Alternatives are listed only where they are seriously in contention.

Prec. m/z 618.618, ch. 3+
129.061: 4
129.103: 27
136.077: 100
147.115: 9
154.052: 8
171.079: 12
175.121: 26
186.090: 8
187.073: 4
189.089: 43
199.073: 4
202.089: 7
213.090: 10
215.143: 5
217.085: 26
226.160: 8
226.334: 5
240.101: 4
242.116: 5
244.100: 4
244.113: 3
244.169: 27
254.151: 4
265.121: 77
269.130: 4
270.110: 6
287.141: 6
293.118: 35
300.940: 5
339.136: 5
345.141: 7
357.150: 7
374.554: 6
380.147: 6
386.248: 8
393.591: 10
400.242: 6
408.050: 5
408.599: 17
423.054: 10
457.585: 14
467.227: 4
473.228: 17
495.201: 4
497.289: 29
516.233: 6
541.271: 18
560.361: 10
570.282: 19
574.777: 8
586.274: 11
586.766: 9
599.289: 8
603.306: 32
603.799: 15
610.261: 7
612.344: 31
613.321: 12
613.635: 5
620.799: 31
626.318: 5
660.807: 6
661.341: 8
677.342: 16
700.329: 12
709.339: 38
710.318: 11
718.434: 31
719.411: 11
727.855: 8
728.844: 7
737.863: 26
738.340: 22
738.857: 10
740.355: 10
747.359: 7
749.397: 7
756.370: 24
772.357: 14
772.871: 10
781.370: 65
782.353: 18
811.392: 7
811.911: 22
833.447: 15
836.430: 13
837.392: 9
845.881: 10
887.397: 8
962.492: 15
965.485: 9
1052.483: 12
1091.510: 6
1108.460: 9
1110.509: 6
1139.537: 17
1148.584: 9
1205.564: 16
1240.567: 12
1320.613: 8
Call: YESGPDGGEEDGTGSLKR
Assignment confidence: 0.99
Elemental formula: C75H116N22O33
Matched intensity: 40%
Cleavages seen: 12 of 17
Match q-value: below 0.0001
From protein: Isoform N of Kinesin light chain 1 (KLC1, Q07866-6)
Species: Homo sapiens
Order not shown by the fragments: G8-E9, G12-T13, G14-K17
Peak assignments: 175.121 is y(1) | 560.361 is y(5) | 718.434 is y(7) | 833.447 is y(8) | 962.492 is y(9) | 1148.584 is y(11) | 574.777 is y(11)^2+ | 1205.564 is y(12) | 603.306 is y(12)^2+ | 1320.613 is y(13) | 660.807 is y(13)^2+ | 709.339 is y(14)^2+ | 781.370 is y(16)^2+ | 845.881 is y(17)^2+ | 293.118 is b(2) | 380.147 is b(3) | 473.228 is y(9)-17^2+ | 700.329 is y(14)-18^2+ | 728.844 is y(15)-18^2+ | 772.357 is y(16)-18^2+ | 265.121 is a(2) | 242.116 is internal-SGP | 270.110 is internal-GPD | 136.077 is imm. Y

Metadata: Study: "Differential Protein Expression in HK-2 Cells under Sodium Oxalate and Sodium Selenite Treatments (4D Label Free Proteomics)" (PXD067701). The material is from Homo sapiens. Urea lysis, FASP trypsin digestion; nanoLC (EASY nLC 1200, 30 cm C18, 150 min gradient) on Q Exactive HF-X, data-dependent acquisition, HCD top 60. Recorded for this sample: strain: HK-2; material: cells. Protease for the digest: trypsin. Ion dissociation was performed by HCD.